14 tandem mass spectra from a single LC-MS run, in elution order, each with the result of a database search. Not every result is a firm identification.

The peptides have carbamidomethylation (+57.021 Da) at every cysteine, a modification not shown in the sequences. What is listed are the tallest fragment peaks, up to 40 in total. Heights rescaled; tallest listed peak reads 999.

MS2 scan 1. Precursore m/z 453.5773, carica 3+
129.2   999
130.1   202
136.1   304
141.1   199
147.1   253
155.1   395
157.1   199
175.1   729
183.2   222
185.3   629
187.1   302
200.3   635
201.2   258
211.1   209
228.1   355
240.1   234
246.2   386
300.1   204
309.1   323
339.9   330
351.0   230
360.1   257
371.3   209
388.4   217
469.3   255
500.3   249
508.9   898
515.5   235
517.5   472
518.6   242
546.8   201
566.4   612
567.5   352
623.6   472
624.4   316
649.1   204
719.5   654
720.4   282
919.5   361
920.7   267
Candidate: NLDPSISDEKLK
Confidence in the match: 0.99
Molecular formula: C58H99N15O22
Monoisotopic mass: 1357.7089 Da
Precursor error: +0.9 ppm
Share of listed intensity explained: 49%
Interpreted peaks:
129.2   999 <y(1)-H2O>
130.1   202 <?>
136.1   304 <?>
141.1   199 <?>
147.1   253 <y(1)>
155.1   395 <?>
157.1   199 <?>
175.1   729 <?>
183.2   222 <?>
185.3   629 <?>
187.1   302 <?>
200.3   635 <a(2)>
201.2   258 <?>
211.1   209 <b(2)-NH3>
228.1   355 <b(2)>
240.1   234 <?>
246.2   386 <?>
300.1   204 <?>
309.1   323 <?>
339.9   330 <y(9)+++>
351.0   230 <?>
360.1   257 <y(6)++>
371.3   209 <y(3)-NH3>
388.4   217 <y(3)>
469.3   255 <?>
500.3   249 <?>
508.9   898 <y(9)++>
515.5   235 <?>
517.5   472 <y(4)>
518.6   242 <?>
546.8   201 <?>
566.4   612 <y(10)++>
567.5   352 <?>
623.6   472 <?>
624.4   316 <?>
649.1   204 <?>
719.5   654 <y(6)>
720.4   282 <y(6) isotope>
919.5   361 <y(8)>
920.7   267 <y(8) isotope>

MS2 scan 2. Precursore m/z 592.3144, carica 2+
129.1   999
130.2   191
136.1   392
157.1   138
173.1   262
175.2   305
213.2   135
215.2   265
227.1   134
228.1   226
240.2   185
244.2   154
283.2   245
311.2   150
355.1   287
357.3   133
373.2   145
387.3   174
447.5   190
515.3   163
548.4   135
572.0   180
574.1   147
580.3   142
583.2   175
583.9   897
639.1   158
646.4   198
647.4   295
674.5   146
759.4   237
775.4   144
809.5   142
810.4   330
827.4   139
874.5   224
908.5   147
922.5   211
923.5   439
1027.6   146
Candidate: RAEAFALYSR
Confidence in the match: 0.90
Molecular formula: C53H82N16O15
Monoisotopic mass: 1182.6146 Da
Precursor error: -0.3 ppm
Share of listed intensity explained: 41%
Interpreted peaks:
129.1   999 <a(1)>
130.2   191 <?>
136.1   392 <Imm-Y>
157.1   138 <y(1)-H2O>
173.1   262 <?>
175.2   305 <y(1)>
213.2   135 <?>
215.2   265 <?>
227.1   134 <?>
228.1   226 <b(2)>
240.2   185 <?>
244.2   154 <y(2)-H2O>
283.2   245 <?>
311.2   150 <?>
355.1   287 <?>
357.3   133 <b(3)>
373.2   145 <?>
387.3   174 <?>
447.5   190 <?>
515.3   163 <?>
548.4   135 <?>
572.0   180 <?>
574.1   147 <?>
580.3   142 <?>
583.2   175 <precursor-H2O++>
583.9   897 <?>
639.1   158 <?>
646.4   198 <b(6)>
647.4   295 <?>
674.5   146 <?>
759.4   237 <b(7)>
775.4   144 <?>
809.5   142 <y(7)-H2O>
810.4   330 <y(7)-NH3>
827.4   139 <y(7)>
874.5   224 <?>
908.5   147 <?>
922.5   211 <b(8)>
923.5   439 <?>
1027.6   146 <y(9)>

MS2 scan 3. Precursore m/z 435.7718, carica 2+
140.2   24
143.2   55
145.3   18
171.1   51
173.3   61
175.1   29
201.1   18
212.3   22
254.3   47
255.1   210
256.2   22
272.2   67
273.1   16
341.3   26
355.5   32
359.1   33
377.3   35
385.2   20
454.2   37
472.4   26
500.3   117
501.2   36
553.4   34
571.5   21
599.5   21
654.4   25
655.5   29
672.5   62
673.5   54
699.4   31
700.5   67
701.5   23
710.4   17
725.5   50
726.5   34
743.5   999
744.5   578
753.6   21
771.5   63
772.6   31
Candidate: unidentified

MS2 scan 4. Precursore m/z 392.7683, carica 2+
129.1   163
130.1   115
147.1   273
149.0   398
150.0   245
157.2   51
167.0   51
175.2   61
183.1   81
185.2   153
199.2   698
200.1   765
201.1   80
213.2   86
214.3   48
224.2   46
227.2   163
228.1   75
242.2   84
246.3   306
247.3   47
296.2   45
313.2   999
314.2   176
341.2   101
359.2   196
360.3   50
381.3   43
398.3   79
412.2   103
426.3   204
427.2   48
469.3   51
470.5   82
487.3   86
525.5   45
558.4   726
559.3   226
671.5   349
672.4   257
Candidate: IIAQIVK
Confidence in the match: 0.95
Molecular formula: C37H69N9O9
Monoisotopic mass: 783.5218 Da
Precursor error: +0.3 ppm
Share of listed intensity explained: 47%
Interpreted peaks:
129.1   163 <y(1)-H2O>
130.1   115 <?>
147.1   273 <y(1)>
149.0   398 <?>
150.0   245 <?>
157.2   51 <?>
167.0   51 <?>
175.2   61 <?>
183.1   81 <?>
185.2   153 <?>
199.2   698 <a(2)>
200.1   765 <?>
201.1   80 <?>
213.2   86 <?>
214.3   48 <?>
224.2   46 <?>
227.2   163 <b(2)>
228.1   75 <?>
242.2   84 <?>
246.3   306 <y(2)>
247.3   47 <?>
296.2   45 <?>
313.2   999 <?>
314.2   176 <?>
341.2   101 <y(3)-H2O>
359.2   196 <y(3)>
360.3   50 <y(3) isotope>
381.3   43 <?>
398.3   79 <a(4)>
412.2   103 <?>
426.3   204 <b(4)>
427.2   48 <b(4) isotope>
469.3   51 <y(4)-H2O>
470.5   82 <?>
487.3   86 <y(4)>
525.5   45 <?>
558.4   726 <y(5)>
559.3   226 <y(5) isotope>
671.5   349 <y(6)>
672.4   257 <?>

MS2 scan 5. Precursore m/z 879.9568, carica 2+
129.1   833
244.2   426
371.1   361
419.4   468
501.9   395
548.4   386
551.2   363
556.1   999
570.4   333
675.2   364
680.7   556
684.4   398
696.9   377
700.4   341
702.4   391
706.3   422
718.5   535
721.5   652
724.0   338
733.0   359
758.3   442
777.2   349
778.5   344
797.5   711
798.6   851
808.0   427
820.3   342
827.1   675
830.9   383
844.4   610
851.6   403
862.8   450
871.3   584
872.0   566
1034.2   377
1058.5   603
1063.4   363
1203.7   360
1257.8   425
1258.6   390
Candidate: SGLDEAEFLKLHSNAK
Confidence in the match: 0.90
Molecular formula: C77H123N21O26
Monoisotopic mass: 1757.8948 Da
Precursor error: +2.4 ppm
Share of listed intensity explained: 32%
Interpreted peaks:
129.1   833 <y(1)-H2O>
244.2   426 <?>
371.1   361 <?>
419.4   468 <y(4)>
501.9   395 <?>
548.4   386 <?>
551.2   363 <?>
556.1   999 <y(5)>
570.4   333 <?>
675.2   364 <?>
680.7   556 <?>
684.4   398 <b(7)-H2O>
696.9   377 <?>
700.4   341 <?>
702.4   391 <b(7)>
706.3   422 <?>
718.5   535 <?>
721.5   652 <?>
724.0   338 <?>
733.0   359 <?>
758.3   442 <?>
777.2   349 <?>
778.5   344 <?>
797.5   711 <y(7)>
798.6   851 <?>
808.0   427 <y(14)++>
820.3   342 <?>
827.1   675 <?>
830.9   383 <?>
844.4   610 <?>
851.6   403 <?>
862.8   450 <?>
871.3   584 <precursor-H2O++>
872.0   566 <?>
1034.2   377 <?>
1058.5   603 <?>
1063.4   363 <?>
1203.7   360 <b(11)>
1257.8   425 <y(11)>
1258.6   390 <y(11) isotope>

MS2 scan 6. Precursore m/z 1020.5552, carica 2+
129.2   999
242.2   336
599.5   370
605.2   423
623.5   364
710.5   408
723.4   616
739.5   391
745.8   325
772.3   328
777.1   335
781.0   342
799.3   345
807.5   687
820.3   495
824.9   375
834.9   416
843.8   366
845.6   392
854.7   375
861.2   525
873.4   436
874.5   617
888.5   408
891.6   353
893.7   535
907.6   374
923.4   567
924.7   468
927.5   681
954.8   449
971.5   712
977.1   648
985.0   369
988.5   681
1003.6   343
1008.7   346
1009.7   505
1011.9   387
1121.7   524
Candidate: LKEYANAEIGLDKYAITK
Confidence in the match: 0.90
Molecular formula: C93H150N22O29
Monoisotopic mass: 2039.0939 Da
Precursor error: +1.0 ppm
Share of listed intensity explained: 16%
Interpreted peaks:
129.2   999 <?>
242.2   336 <b(2)>
599.5   370 <?>
605.2   423 <b(5)>
623.5   364 <?>
710.5   408 <?>
723.4   616 <y(6)>
739.5   391 <?>
745.8   325 <?>
772.3   328 <b(7)-H2O>
777.1   335 <?>
781.0   342 <?>
799.3   345 <?>
807.5   687 <?>
820.3   495 <?>
824.9   375 <?>
834.9   416 <?>
843.8   366 <?>
845.6   392 <?>
854.7   375 <?>
861.2   525 <?>
873.4   436 <?>
874.5   617 <?>
888.5   408 <?>
891.6   353 <?>
893.7   535 <?>
907.6   374 <?>
923.4   567 <?>
924.7   468 <?>
927.5   681 <?>
954.8   449 <?>
971.5   712 <?>
977.1   648 <?>
985.0   369 <?>
988.5   681 <?>
1003.6   343 <?>
1008.7   346 <y(9)>
1009.7   505 <?>
1011.9   387 <precursor-H2O++>
1121.7   524 <y(10)>

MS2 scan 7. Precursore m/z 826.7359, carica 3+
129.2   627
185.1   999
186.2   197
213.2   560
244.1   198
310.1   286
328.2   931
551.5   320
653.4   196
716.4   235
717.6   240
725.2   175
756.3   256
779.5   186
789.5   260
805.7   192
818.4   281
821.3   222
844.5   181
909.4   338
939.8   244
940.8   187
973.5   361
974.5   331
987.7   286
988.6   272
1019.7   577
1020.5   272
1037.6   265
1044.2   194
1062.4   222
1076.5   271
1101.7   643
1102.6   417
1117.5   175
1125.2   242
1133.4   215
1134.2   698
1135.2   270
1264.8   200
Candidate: IVDICEKGDSFIKEQTASM[Oxidation]YK
Confidence in the match: 0.99
Molecular formula: C107H172N26O37S2
Monoisotopic mass: 2477.1818 Da
Precursor error: +1.6 ppm
Share of listed intensity explained: 57%
Interpreted peaks:
129.2   627 <y(1)-H2O>
185.1   999 <a(2)>
186.2   197 <?>
213.2   560 <b(2)>
244.1   198 <?>
310.1   286 <y(2)>
328.2   931 <b(3)>
551.5   320 <y(9)++>
653.4   196 <?>
716.4   235 <y(6)>
717.6   240 <?>
725.2   175 <y(12)++>
756.3   256 <y(19)+++>
779.5   186 <?>
789.5   260 <y(20)+++>
805.7   192 <?>
818.4   281 <b(14)++>
821.3   222 <?>
844.5   181 <y(7)>
909.4   338 <?>
939.8   244 <y(16)++>
940.8   187 <?>
973.5   361 <y(8)>
974.5   331 <?>
987.7   286 <?>
988.6   272 <?>
1019.7   577 <y(17)++>
1020.5   272 <?>
1037.6   265 <?>
1044.2   194 <?>
1062.4   222 <?>
1076.5   271 <?>
1101.7   643 <y(9)>
1102.6   417 <y(9) isotope>
1117.5   175 <b(10)>
1125.2   242 <?>
1133.4   215 <?>
1134.2   698 <?>
1135.2   270 <?>
1264.8   200 <?>

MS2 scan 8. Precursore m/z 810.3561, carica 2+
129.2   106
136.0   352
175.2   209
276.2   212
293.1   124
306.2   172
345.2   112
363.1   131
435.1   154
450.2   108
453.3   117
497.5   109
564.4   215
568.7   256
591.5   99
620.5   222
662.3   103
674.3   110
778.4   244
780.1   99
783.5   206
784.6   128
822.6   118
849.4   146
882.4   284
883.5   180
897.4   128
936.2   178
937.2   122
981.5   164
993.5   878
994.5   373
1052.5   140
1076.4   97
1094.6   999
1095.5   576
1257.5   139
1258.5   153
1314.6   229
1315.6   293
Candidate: unknown

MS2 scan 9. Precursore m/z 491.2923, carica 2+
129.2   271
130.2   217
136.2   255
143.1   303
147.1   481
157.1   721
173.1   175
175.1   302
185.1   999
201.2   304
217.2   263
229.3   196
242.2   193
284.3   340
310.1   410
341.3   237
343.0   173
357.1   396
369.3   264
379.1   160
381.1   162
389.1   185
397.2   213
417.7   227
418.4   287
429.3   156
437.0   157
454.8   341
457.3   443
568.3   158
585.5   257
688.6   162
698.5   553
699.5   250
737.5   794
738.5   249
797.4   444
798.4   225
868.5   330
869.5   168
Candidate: LAVLQFYK
Confidence in the match: 0.98
Molecular formula: C49H76N10O11
Monoisotopic mass: 980.5695 Da
Precursor error: +0.6 ppm
Share of listed intensity explained: 55%
Interpreted peaks:
129.2   271 <y(1)-H2O>
130.2   217 <?>
136.2   255 <Imm-Y>
143.1   303 <?>
147.1   481 <y(1)>
157.1   721 <a(2)>
173.1   175 <?>
175.1   302 <?>
185.1   999 <b(2)>
201.2   304 <?>
217.2   263 <?>
229.3   196 <?>
242.2   193 <?>
284.3   340 <b(3)>
310.1   410 <y(2)>
341.3   237 <?>
343.0   173 <?>
357.1   396 <?>
369.3   264 <a(4)>
379.1   160 <?>
381.1   162 <?>
389.1   185 <?>
397.2   213 <b(4)>
417.7   227 <?>
418.4   287 <?>
429.3   156 <?>
437.0   157 <?>
454.8   341 <?>
457.3   443 <y(3)>
568.3   158 <y(4)-NH3>
585.5   257 <y(4)>
688.6   162 <?>
698.5   553 <y(5)>
699.5   250 <y(5) isotope>
737.5   794 <?>
738.5   249 <?>
797.4   444 <y(6)>
798.4   225 <y(6) isotope>
868.5   330 <y(7)>
869.5   168 <y(7) isotope>

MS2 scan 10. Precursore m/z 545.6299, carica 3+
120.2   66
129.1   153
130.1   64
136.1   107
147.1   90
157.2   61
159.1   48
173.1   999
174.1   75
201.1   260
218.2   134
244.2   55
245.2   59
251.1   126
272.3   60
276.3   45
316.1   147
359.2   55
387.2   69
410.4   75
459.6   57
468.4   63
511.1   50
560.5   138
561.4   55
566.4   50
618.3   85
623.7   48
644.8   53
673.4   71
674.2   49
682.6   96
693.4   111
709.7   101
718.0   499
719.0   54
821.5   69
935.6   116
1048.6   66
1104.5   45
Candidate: SLAEDALNKFQSIAK
Confidence in the match: 0.99
Molecular formula: C72H119N19O24
Monoisotopic mass: 1633.8675 Da
Precursor error: +0.2 ppm
Share of listed intensity explained: 63%
Interpreted peaks:
120.2   66 <Imm-F>
129.1   153 <y(1)-H2O>
130.1   64 <?>
136.1   107 <?>
147.1   90 <y(1)>
157.2   61 <?>
159.1   48 <?>
173.1   999 <a(2)>
174.1   75 <?>
201.1   260 <?>
218.2   134 <y(2)>
244.2   55 <a(3)>
245.2   59 <?>
251.1   126 <?>
272.3   60 <?>
276.3   45 <?>
316.1   147 <?>
359.2   55 <?>
387.2   69 <?>
410.4   75 <?>
459.6   57 <?>
468.4   63 <y(8)++>
511.1   50 <?>
560.5   138 <y(10)++>
561.4   55 <?>
566.4   50 <?>
618.3   85 <y(11)++>
623.7   48 <?>
644.8   53 <?>
673.4   71 <y(12)-H2O++>
674.2   49 <?>
682.6   96 <y(12)++>
693.4   111 <y(6)>
709.7   101 <b(13)++>
718.0   499 <y(13)++>
719.0   54 <?>
821.5   69 <y(7)>
935.6   116 <y(8)>
1048.6   66 <y(9)>
1104.5   45 <?>

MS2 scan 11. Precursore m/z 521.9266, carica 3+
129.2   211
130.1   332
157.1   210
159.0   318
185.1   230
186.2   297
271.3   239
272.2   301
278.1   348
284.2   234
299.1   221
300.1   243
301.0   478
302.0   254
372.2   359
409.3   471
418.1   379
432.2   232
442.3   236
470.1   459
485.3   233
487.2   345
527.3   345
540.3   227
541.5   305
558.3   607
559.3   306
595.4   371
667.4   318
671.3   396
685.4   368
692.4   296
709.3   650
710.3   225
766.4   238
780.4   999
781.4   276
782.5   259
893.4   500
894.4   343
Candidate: WTAQALLANADMMK
Confidence in the match: 0.99
Molecular formula: C68H110N18O20S2
Monoisotopic mass: 1562.7585 Da
Precursor error: -0.4 ppm
Share of listed intensity explained: 52%
Interpreted peaks:
129.2   211 <y(1)-H2O>
130.1   332 <?>
157.1   210 <?>
159.0   318 <Imm-W>
185.1   230 <?>
186.2   297 <?>
271.3   239 <?>
272.2   301 <?>
278.1   348 <y(2)>
284.2   234 <?>
299.1   221 <?>
300.1   243 <?>
301.0   478 <?>
302.0   254 <?>
372.2   359 <?>
409.3   471 <y(3)>
418.1   379 <?>
432.2   232 <?>
442.3   236 <?>
470.1   459 <?>
485.3   233 <b(9)++>
487.2   345 <b(4)>
527.3   345 <?>
540.3   227 <b(5)-H2O>
541.5   305 <?>
558.3   607 <b(5)>
559.3   306 <?>
595.4   371 <y(5)>
667.4   318 <?>
671.3   396 <b(6)>
685.4   368 <?>
692.4   296 <y(6)-NH3>
709.3   650 <y(6)>
710.3   225 <y(6) isotope>
766.4   238 <b(7)-H2O>
780.4   999 <y(7)>
781.4   276 <y(7) isotope>
782.5   259 <?>
893.4   500 <y(8)>
894.4   343 <y(8) isotope>

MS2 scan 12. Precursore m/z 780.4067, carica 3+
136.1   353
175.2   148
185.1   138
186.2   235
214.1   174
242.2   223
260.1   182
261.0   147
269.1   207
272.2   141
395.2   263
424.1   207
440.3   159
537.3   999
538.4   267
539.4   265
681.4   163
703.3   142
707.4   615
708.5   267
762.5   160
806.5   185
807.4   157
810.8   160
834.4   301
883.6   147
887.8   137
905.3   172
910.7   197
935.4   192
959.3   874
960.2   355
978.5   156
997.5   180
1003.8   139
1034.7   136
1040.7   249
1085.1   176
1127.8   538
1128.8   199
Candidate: EMAADNKVLGEFDLVGIPPAPR
Confidence in the match: 0.90
Molecular formula: C104H167N27O32S
Monoisotopic mass: 2338.1991 Da
Precursor error: -0.4 ppm
Share of listed intensity explained: 31%
Interpreted peaks:
136.1   353 <?>
175.2   148 <y(1)>
185.1   138 <?>
186.2   235 <?>
214.1   174 <?>
242.2   223 <?>
260.1   182 <?>
261.0   147 <?>
269.1   207 <y(5)++>
272.2   141 <y(2)>
395.2   263 <?>
424.1   207 <?>
440.3   159 <y(4)>
537.3   999 <y(5)>
538.4   267 <y(5) isotope>
539.4   265 <?>
681.4   163 <?>
703.3   142 <?>
707.4   615 <y(7)>
708.5   267 <y(7) isotope>
762.5   160 <?>
806.5   185 <y(8)>
807.4   157 <?>
810.8   160 <?>
834.4   301 <?>
883.6   147 <?>
887.8   137 <?>
905.3   172 <?>
910.7   197 <?>
935.4   192 <?>
959.3   874 <?>
960.2   355 <?>
978.5   156 <?>
997.5   180 <?>
1003.8   139 <?>
1034.7   136 <y(10) or b(20)++>
1040.7   249 <?>
1085.1   176 <?>
1127.8   538 <?>
1128.8   199 <?>

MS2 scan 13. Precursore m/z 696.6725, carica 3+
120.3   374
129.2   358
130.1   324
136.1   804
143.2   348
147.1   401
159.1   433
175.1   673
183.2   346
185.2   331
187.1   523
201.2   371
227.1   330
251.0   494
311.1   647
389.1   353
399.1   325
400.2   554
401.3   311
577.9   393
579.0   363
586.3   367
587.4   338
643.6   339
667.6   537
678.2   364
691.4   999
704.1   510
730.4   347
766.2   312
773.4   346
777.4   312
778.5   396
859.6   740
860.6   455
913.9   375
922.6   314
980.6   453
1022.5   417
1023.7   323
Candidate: VFDESTSSNVYSWNALLR
Confidence in the match: 0.85
Molecular formula: C93H138N24O31
Monoisotopic mass: 2086.9960 Da
Precursor error: -0.1 ppm
Share of listed intensity explained: 21%
Interpreted peaks:
120.3   374 <?>
129.2   358 <?>
130.1   324 <?>
136.1   804 <Imm-Y>
143.2   348 <?>
147.1   401 <?>
159.1   433 <Imm-W>
175.1   673 <y(1)>
183.2   346 <?>
185.2   331 <?>
187.1   523 <?>
201.2   371 <?>
227.1   330 <?>
251.0   494 <?>
311.1   647 <?>
389.1   353 <?>
399.1   325 <?>
400.2   554 <?>
401.3   311 <y(3)>
577.9   393 <?>
579.0   363 <?>
586.3   367 <y(5)>
587.4   338 <?>
643.6   339 <?>
667.6   537 <?>
678.2   364 <?>
691.4   999 <?>
704.1   510 <?>
730.4   347 <?>
766.2   312 <b(7)>
773.4   346 <?>
777.4   312 <?>
778.5   396 <?>
859.6   740 <?>
860.6   455 <?>
913.9   375 <?>
922.6   314 <?>
980.6   453 <?>
1022.5   417 <y(8)>
1023.7   323 <y(8) isotope>

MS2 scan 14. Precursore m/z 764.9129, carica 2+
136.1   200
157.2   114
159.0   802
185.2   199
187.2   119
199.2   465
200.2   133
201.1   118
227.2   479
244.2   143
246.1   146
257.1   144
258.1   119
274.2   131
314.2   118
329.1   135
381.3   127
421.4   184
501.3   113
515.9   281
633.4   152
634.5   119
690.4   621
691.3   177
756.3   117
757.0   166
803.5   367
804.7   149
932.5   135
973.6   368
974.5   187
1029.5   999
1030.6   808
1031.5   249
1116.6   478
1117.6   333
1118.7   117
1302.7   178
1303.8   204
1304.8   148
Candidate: LLWSPEIGPDVFR
Confidence in the match: 0.99
Molecular formula: C73H109N17O19
Monoisotopic mass: 1527.8086 Da
Precursor error: +1.8 ppm
Share of listed intensity explained: 62%
Interpreted peaks:
136.1   200 <?>
157.2   114 <y(1)-H2O>
159.0   802 <Imm-W>
185.2   199 <?>
187.2   119 <?>
199.2   465 <a(2)>
200.2   133 <?>
201.1   118 <?>
227.2   479 <b(2)>
244.2   143 <?>
246.1   146 <?>
257.1   144 <?>
258.1   119 <?>
274.2   131 <?>
314.2   118 <?>
329.1   135 <?>
381.3   127 <?>
421.4   184 <y(3)>
501.3   113 <?>
515.9   281 <?>
633.4   152 <y(5)>
634.5   119 <?>
690.4   621 <y(6)>
691.3   177 <y(6) isotope>
756.3   117 <?>
757.0   166 <?>
803.5   367 <y(7)>
804.7   149 <y(7) isotope>
932.5   135 <y(8)>
973.6   368 <?>
974.5   187 <?>
1029.5   999 <y(9)>
1030.6   808 <y(9) isotope>
1031.5   249 <?>
1116.6   478 <y(10)>
1117.6   333 <y(10) isotope>
1118.7   117 <?>
1302.7   178 <y(11)>
1303.8   204 <?>
1304.8   148 <?>

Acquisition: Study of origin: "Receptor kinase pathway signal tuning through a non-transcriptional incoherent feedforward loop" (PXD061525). Derived from Arabidopsis thaliana. The study asks how CLE45 peptide signalling through the receptor kinase BAM3 regulates its downstream effector MAKR5 in Arabidopsis vascular development. MAKR5-GFP was immunoprecipitated from wild-type or bam3-2 backgrounds after mock or CLE45 treatment in three experiments (roots, seedlings, VISUAL-assay cotyledons). Interactors and MAKR5 phosphorylation were analysed by LC-MS/MS. The sample: treatment: mock; material: seedlings; time: 2 h treatment; extract: anti-GFP immunoprecipitate, MAKR5 gel band 60-100 kDa. The peptides result from digestion with trypsin. Acquired on Orbitrap Fusion. Fragment tolerance: 0.5 m/z.